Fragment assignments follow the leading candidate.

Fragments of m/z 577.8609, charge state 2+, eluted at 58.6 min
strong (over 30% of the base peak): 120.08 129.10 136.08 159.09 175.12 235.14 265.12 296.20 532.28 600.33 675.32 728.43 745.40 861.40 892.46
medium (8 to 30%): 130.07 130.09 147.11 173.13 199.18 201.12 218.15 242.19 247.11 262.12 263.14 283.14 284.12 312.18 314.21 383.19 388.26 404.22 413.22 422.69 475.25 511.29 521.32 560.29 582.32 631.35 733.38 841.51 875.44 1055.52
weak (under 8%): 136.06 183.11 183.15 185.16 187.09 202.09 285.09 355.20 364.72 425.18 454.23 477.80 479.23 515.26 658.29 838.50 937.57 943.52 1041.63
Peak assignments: 600.33: y6 | 129.10: y1-18 | 296.20: b3-18 | 728.43: y7 | 841.51: y8 | 201.12: b2 | 147.11: y1 | 218.15: y2 | 173.13: a2 | 130.09: y1-17 | 383.19: internal PDAV | 521.32: y10^2 | 388.26: y4 | 314.21: b3 | 284.12: internal PDA | 582.32: y6-18 | 838.50: b8 | 183.11: b2-18 | 937.57: b9 | 1041.63: y10 | 364.72: y7^2 | 454.23: internal PDAVA | 477.80: y9^2
Match: LSIIKPDAVAK, 99%
Theoretical neutral mass: 1153.7071 Da
Error: +0.2 ppm
Matched intensity: 33%
Bond coverage: 9 of 10
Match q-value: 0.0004

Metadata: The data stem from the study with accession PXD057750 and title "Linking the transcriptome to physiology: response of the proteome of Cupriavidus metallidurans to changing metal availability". The sample material stems from Cupriavidus metallidurans CH34. Recorded for this sample: medium: Tris-buffered mineral salt medium with sodium gluconate. The protease here was trypsin. Acquisition: HCD on Orbitrap Exploris 480.